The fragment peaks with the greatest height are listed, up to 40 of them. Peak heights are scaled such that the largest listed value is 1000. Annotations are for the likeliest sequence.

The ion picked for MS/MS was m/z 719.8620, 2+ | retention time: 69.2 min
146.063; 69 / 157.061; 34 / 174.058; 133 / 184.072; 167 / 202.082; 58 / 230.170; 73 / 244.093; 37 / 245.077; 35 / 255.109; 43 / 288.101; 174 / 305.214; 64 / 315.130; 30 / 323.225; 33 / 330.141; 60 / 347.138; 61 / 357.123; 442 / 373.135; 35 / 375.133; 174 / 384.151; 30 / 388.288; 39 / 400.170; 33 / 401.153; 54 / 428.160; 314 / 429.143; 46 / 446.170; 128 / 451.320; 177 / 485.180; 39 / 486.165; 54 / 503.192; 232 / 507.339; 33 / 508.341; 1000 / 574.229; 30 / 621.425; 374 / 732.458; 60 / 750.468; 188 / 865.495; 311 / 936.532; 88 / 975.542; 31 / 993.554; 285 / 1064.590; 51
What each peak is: [(451.32, "y1 +K[+304.2071]"), (508.34, "y2 +G"), (621.43, "y3 +I"), (750.47, "y4 +E"), (865.50, "y5 +D"), (936.53, "y6 +A"), (993.55, "y7 +G"), (1064.59, "y8 +A"), (174.06, "b1 +[+42.0106]-M"), (288.10, "b2 +N"), (375.13, "b3 +S"), (446.17, "b4 +A"), (503.19, "b5 +G"), (574.23, "b6 +A"), (732.46, "y4-H2O"), (975.54, "y7-H2O"), (357.12, "b3-H2O"), (428.16, "b4-H2O"), (429.14, "b4-NH3"), (485.18, "b5-H2O"), (486.17, "b5-NH3"), (146.06, "a1"), (347.14, "a3"), (184.07, "int NS-H2O"), (202.08, "int NS"), (244.09, "int GAD"), (245.08, "int DE"), (315.13, "int AGAD"), (330.14, "int NSAG"), (373.14, "int GADE"), (305.21, "whole tag")]
Plausible peptides:
* [+42.0106]-MNSAGADEIGK[+304.2071] - 99%
Modifications: acetylation on the N-terminus and a TMTpro tag on K11
Chemical formula: C53[13C]7H100N14[15N]2O22S
Monoisotopic mass: 1437.7094 Da
Precursor error: +0.0 ppm
Bond coverage: 10 of 10
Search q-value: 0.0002
From protein: DAZ-associated protein 1 (Dazap1, A0A8J8XF56)
Position in protein: 1-11
Protein's organism: Rattus norvegicus
Order taken from the database: none

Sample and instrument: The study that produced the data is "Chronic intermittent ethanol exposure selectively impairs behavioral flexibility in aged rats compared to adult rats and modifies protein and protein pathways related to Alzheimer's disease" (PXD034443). Sample organism: Rattus norvegicus. Recorded for this sample: material: hippocampus; time: young adult (8 weeks old at start); tmt mix: ethanol gavage and water gavage rats; fraction: 8. Digestion protease: trypsin. Data acquired on Q Exactive HF.